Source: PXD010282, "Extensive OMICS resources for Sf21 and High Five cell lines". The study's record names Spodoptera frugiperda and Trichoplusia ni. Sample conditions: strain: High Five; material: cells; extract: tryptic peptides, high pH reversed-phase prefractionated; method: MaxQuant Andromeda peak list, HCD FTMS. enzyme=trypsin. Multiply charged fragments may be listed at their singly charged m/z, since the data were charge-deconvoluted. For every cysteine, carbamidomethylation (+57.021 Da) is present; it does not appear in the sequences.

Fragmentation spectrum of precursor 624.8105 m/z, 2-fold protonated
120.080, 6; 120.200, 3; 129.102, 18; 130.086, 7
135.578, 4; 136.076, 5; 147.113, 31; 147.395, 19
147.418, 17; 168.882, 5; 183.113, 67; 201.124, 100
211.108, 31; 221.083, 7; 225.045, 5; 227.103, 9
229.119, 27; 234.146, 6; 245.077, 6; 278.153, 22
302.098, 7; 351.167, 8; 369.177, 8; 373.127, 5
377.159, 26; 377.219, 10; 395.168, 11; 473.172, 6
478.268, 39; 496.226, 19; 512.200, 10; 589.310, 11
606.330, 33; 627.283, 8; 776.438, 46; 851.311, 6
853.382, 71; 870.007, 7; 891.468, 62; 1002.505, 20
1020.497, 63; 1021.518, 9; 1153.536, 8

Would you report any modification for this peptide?
Modifications to report: none.

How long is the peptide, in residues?
The peptide has 11 residues.

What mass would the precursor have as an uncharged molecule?
Computed: 1247.606 Da. Method: (m/z − 1.00728) × 2.

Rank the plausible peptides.
EVEDGIQTVMK - 0.99

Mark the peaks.
129.102 = y1-H2O; 130.086 = y1-NH3; 147.113 = y1; 201.124 = a2; 211.108 = b2-H2O; 229.119 = b2; 245.077 = int. ED; 278.153 = y2; 302.098 = int. EDG; 377.219 = y3; 478.268 = y4; 512.200 = b5-H2O; 589.310 = y5-NH3; 606.330 = y5; 776.438 = y7; 891.468 = y8; 1002.505 = y9-H2O; 1020.497 = y9

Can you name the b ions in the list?
b2.

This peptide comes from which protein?
26S proteasome regulatory subunit 7 (LOC113499378, A0A7E5W5Z7, Trichoplusia ni), residues 48 to 58.